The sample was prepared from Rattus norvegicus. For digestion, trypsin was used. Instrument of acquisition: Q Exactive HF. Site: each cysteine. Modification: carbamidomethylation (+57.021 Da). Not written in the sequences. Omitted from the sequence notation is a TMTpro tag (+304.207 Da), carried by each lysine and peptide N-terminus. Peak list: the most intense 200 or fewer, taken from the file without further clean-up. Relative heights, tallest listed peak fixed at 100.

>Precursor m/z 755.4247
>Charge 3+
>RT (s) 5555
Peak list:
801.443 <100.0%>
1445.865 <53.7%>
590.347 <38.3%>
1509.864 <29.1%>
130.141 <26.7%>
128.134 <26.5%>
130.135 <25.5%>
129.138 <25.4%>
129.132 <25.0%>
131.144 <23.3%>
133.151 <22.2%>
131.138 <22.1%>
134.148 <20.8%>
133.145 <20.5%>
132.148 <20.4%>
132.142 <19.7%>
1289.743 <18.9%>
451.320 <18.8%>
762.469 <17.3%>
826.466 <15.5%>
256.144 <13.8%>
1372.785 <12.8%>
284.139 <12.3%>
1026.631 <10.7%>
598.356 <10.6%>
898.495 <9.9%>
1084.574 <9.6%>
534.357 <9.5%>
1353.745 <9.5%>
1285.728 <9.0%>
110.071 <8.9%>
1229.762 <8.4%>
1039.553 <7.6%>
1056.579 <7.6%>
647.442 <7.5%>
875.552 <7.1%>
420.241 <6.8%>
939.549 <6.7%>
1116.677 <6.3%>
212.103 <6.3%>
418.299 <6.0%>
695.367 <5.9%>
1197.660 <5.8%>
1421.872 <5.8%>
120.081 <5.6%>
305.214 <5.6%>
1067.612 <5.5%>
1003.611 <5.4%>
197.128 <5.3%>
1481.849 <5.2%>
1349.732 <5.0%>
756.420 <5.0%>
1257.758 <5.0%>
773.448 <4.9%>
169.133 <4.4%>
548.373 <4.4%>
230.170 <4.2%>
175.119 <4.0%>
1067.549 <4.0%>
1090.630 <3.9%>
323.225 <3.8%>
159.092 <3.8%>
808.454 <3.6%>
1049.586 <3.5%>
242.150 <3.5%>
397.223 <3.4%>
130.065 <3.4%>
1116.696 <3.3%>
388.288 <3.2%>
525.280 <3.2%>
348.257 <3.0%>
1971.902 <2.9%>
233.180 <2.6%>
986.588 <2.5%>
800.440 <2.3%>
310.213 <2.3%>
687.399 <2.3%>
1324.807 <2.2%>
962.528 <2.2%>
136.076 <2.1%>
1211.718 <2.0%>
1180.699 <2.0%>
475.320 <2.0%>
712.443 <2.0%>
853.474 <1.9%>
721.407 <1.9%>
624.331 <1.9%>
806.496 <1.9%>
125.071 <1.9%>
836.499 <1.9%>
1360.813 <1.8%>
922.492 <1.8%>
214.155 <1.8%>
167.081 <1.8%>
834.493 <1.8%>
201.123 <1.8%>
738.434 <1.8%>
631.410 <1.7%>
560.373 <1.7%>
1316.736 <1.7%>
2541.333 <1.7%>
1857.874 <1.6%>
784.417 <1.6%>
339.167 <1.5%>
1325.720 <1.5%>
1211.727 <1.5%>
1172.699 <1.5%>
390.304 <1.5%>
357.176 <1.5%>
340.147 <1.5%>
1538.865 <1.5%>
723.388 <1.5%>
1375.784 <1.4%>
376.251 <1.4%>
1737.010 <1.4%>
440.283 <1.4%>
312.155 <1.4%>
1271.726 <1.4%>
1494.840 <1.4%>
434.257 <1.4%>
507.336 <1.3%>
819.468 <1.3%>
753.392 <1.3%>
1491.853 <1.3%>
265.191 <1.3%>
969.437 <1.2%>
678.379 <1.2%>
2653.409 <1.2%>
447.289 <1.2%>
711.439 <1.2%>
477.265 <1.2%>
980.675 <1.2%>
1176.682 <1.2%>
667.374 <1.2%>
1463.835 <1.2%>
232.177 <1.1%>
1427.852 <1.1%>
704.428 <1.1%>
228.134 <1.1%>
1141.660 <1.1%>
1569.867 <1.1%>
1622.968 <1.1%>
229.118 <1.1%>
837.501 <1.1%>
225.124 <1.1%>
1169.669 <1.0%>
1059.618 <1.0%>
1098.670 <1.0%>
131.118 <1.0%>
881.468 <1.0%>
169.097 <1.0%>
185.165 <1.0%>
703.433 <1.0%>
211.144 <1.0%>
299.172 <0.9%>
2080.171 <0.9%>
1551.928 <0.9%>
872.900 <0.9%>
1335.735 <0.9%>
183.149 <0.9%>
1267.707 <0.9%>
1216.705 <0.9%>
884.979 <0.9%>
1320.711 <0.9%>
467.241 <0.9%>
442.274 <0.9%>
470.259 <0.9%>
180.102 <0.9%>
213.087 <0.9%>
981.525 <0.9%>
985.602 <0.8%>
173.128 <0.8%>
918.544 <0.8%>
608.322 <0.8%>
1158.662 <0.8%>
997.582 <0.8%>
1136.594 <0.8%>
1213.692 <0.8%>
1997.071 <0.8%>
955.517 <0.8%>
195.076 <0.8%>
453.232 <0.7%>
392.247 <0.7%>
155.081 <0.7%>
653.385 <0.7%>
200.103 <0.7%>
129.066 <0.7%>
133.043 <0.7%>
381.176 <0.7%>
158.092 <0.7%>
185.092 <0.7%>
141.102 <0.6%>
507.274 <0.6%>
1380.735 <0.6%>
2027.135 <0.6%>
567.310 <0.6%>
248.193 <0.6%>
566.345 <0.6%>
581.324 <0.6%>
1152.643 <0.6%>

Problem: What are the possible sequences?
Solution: IGDPNPWLQIDLM[+15.9949]K
How sure: very strong, 99%

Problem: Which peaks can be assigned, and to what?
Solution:
* 451.320 = y1
* 598.356 = y2
* 711.439 = y3
* 826.466 = y4
* 939.549 = y5
* 1067.612 = y6
* 1180.699 = y7
* 1463.835 = y9
* 418.299 = b1
* 475.320 = b2
* 590.347 = b3
* 687.399 = b4
* 801.443 = b5
* 898.495 = b6
* 1084.574 = b7
* 1197.660 = b8
* 1325.720 = b9
* 534.357 = y2-CH4SO
* 581.324 = y2-NH3
* 647.442 = y3-CH4SO
* 762.469 = y4-CH4SO
* 808.454 = y4-H2O
* 875.552 = y5-CH4SO
* 1003.611 = y6-CH4SO
* 1116.696 = y7-CH4SO
* 784.417 = b5-NH3
* 881.468 = b6-NH3
* 1067.549 = b7-NH3
* 390.304 = a1
* 773.448 = a5
* 1056.579 = a7
* 1169.669 = a8
* 357.176 = QID internal
* 397.223 = PWL internal
* 470.259 = LQID internal
* 525.280 = PWLQ internal
* 608.322 = PNPWL internal
* 753.392 = PWLQID internal
* 159.092 = Imm-W
* 305.214 = cleaved tag
* 128.134 = reporter ion
* 129.132 = reporter ion
* 129.138 = reporter ion
* 130.135 = reporter ion
* 130.141 = reporter ion
* 131.138 = reporter ion
* 131.144 = reporter ion
* 132.142 = reporter ion
* 132.148 = reporter ion
* 133.145 = reporter ion
* 133.151 = reporter ion
* 134.148 = reporter ion

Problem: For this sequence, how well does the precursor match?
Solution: Theory gives m/z 755.4250; the error is then -0.4 ppm.

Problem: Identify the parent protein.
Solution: Contactin-associated protein 1 (Cntnap1, P97846), residues 66 to 79.

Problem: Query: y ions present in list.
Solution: y1, y2, y3, y4, y5, y6, y7 and y9.

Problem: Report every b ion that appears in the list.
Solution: b1, b2, b3, b4, b5, b6, b7, b8 and b9.